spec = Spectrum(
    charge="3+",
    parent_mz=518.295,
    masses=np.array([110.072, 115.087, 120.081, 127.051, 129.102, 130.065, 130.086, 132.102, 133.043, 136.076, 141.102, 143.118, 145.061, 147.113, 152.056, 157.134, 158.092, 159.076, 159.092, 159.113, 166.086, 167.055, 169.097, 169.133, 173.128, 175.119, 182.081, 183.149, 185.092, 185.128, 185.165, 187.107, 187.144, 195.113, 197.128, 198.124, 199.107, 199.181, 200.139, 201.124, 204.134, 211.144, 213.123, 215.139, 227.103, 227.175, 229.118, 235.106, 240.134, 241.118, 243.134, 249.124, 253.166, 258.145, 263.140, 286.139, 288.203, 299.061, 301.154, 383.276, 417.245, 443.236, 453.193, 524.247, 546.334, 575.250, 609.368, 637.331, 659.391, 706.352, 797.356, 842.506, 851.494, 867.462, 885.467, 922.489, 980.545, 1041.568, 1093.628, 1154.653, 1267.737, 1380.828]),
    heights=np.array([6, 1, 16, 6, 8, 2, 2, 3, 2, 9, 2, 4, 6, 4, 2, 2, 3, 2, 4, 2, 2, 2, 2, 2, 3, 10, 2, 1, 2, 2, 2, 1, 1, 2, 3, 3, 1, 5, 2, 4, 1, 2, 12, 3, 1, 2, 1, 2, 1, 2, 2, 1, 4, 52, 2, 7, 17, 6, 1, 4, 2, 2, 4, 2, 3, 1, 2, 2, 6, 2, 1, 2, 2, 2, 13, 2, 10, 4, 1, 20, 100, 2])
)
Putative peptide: [Carbamidomethyl]-DILLRPELEELR [75%]; else D[Carbamidomethyl]ILLRPELEELR [10%]; else another sequence or form [15%]
Protein: NADH-cytochrome b5 reductase 3 (Cyb5r3, Q9DCN2)
Species: Mus musculus
Annotated peaks (best match): 1267.737 = y10; 258.145 = a2; 1154.653 = y9; 288.203 = y2; 885.467 = y7; 175.119 = y1; 286.139 = b2; 145.061 = a1; 199.181 = internal-IL-CO; 383.276 = internal-LLR; 1041.568 = y8; 215.139 = internal-EL-CO; 158.092 = y1-NH3; 227.175 = internal-IL; 1380.828 = y11; 417.245 = y3; 243.134 = internal-EL; 443.236 = y7 2+; 867.462 = y7-H2O; 199.107 = internal-PE-CO; 227.103 = internal-PE

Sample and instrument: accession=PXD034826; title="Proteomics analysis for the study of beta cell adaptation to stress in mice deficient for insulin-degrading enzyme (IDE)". Taxonomy: Mus musculus. Proteolysis was carried out with trypsin. Note that the instrument was timsTOF. Note that fragments of known charge are reported as if singly charged.